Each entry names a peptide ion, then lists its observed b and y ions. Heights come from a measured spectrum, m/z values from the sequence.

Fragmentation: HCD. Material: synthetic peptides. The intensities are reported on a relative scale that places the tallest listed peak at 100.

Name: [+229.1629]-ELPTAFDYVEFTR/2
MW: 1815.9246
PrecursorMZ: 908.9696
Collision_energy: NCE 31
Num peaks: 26
175.119 16 y1
276.167 3 y2
359.213 85 b1
423.235 20 y3
472.297 100 b2
552.278 4 y4
569.350 3 b3
651.346 3 y5
670.397 8 b4
673.325 4 y11^2
729.867 4 y12^2
741.434 14 b5
814.409 69 y6
888.503 9 b6
929.436 7 y7
1003.530 52 b7
1076.505 8 y8
1147.542 9 y9
1166.593 10 b8
1248.589 7 y10
1265.661 10 b9
1345.642 95 y11
1394.704 11 b10
1458.726 25 y12
1541.773 3 b11
1642.820 4 b12

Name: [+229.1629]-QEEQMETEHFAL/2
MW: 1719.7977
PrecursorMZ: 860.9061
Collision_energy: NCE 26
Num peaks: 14
350.207 2 y3
358.229 2 b1
487.271 14 b2
616.314 4 b3
686.306 100 b9^2
717.357 3 y6
744.373 4 b4
759.840 96 b10^2
795.359 88 b11^2
875.413 3 b5
1004.456 6 b6
1105.503 5 b7
1234.541 18 y10
1371.605 2 b9

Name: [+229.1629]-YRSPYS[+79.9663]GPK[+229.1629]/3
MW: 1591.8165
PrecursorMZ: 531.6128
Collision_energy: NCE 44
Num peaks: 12
237.168 21 y2^2
275.171 56 b2^2
318.687 21 b3^2
367.213 8 b4^2
376.276 100 y1
393.234 22 b1
448.745 12 b5^2
473.328 67 y2
530.350 36 y3
549.335 8 b2
636.367 4 b3
896.483 4 b5

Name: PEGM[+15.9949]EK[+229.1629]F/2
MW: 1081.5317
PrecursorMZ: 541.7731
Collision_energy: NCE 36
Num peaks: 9
166.086 74 y1
227.103 84 b2
284.124 53 b3
431.159 21 b4
459.234 21 b6^2
523.344 100 y2
652.387 74 y3
856.444 76 y5
985.486 29 y6

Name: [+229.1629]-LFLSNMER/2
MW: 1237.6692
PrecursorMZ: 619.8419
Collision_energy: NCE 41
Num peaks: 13
175.119 100 y1
304.162 6 y2
343.254 52 b1
435.202 5 y3
490.323 48 b2
549.245 6 y4
603.407 25 b3
636.277 11 y5
690.439 27 b4
749.361 6 y6
804.482 37 b5
896.429 26 y7
935.522 6 b6

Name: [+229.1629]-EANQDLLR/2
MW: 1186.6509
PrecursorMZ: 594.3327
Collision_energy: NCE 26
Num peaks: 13
175.119 58 y1
288.203 3 y2
359.213 17 b1
401.287 88 y3
430.250 7 b2
516.314 2 y4
544.293 6 b3
672.351 4 b4
758.416 5 y6
787.378 100 b5
829.453 17 y7
900.462 32 b6
1013.547 30 b7

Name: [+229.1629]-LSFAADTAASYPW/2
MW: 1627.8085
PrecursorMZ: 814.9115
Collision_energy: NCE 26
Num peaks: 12
205.097 3 y1
302.150 100 y2
465.213 5 y3
577.355 1 b3
648.392 2 b4
719.429 2 b5
834.456 5 b6
935.504 3 b7
1006.541 4 b8
1077.578 6 b9
1164.610 9 b10
1327.673 11 b11

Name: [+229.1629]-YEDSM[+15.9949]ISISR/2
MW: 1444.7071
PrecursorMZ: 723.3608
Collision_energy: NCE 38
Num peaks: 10
175.119 75 y1
262.151 17 y2
375.235 8 y3
393.234 33 b1
462.267 17 y4
522.276 25 b2
575.351 17 y5
637.303 100 b3
724.335 42 b4
871.370 17 b5

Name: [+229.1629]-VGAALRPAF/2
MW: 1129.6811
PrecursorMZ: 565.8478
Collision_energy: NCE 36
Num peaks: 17
166.086 4 y1
237.123 6 y2
329.239 27 b1
334.176 38 y3
386.260 11 b2
399.263 86 b6^2
447.790 6 b7^2
457.297 33 b3
483.308 14 b8^2
490.277 6 y4
528.334 91 b4
603.361 8 y5
641.418 42 b5
674.398 7 y6
745.436 7 y7
797.519 8 b6
802.457 100 y8

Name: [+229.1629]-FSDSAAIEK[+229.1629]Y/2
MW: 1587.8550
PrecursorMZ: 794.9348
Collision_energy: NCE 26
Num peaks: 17
377.239 22 b1
464.271 7 b2
539.339 27 y2
579.298 74 b3
666.330 8 b4
668.382 17 y3
704.398 62 b9^2
737.367 14 b5
781.466 17 y4
808.404 23 b6
852.503 17 y5
921.488 23 b7
923.540 12 y6
1010.572 100 y7
1050.531 26 b8
1125.599 12 y8
1212.631 33 y9

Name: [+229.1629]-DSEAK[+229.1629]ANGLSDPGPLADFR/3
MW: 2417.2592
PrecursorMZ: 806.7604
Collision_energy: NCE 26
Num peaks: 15
175.119 1 y1
322.187 26 y2
345.197 1 b1
495.287 1 b5^2
561.272 1 b3
587.827 2 b7^2
616.338 2 b8^2
672.880 4 b9^2
716.396 2 b10^2
773.909 100 b11^2
775.410 1 y7
850.946 2 b13^2
872.462 39 y8
929.505 2 y16^2
1049.047 17 b17^2